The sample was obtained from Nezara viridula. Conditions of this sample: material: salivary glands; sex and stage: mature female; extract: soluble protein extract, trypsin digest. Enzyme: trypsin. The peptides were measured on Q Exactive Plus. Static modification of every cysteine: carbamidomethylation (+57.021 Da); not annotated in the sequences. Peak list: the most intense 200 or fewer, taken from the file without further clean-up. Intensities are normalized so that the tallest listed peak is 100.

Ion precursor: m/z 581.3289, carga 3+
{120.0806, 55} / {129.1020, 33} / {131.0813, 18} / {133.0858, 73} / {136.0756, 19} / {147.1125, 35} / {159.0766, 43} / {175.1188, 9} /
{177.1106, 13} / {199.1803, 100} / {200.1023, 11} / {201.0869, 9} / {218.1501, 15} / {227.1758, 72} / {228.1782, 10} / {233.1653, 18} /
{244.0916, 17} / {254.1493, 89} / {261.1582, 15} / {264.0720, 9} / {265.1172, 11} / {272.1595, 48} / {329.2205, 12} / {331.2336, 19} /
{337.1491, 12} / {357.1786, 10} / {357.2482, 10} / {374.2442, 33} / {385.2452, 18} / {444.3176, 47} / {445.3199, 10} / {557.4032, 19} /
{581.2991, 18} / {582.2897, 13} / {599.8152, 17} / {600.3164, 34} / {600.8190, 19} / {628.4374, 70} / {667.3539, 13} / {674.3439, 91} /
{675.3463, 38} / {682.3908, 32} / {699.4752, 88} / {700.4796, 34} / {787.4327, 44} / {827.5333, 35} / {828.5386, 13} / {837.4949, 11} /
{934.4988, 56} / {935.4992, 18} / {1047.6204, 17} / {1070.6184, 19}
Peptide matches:
1. ASIISAEGDAQAAILLAK: 0.99
Mods: none | Chemical formula: C76H132N20O26 | Mass error: +1.6 ppm | Share of listed intensity explained: 43% | Backbone bonds with an ion: 12 of 17 | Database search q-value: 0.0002 | Taxon: Nezara viridula
Peak labels: y1-H2O+ (129.10) | a2+ (131.08) | y1+ (147.11) | b2+ (159.08) | y2+ (218.15) | int(GDA) (244.09) | b3-H2O+ (254.15) | b3+ (272.16) | y3+ (331.23) | a4+ (357.25) | b4+ (385.25) | y4+ (444.32) | y4+ M+1 (445.32) | y5+ (557.40) | y6+ (628.44) | y7+ (699.48) | y7+ M+1 (700.48) | y8+ (827.53) | y8+ M+1 (828.54) | y11+ (1070.62)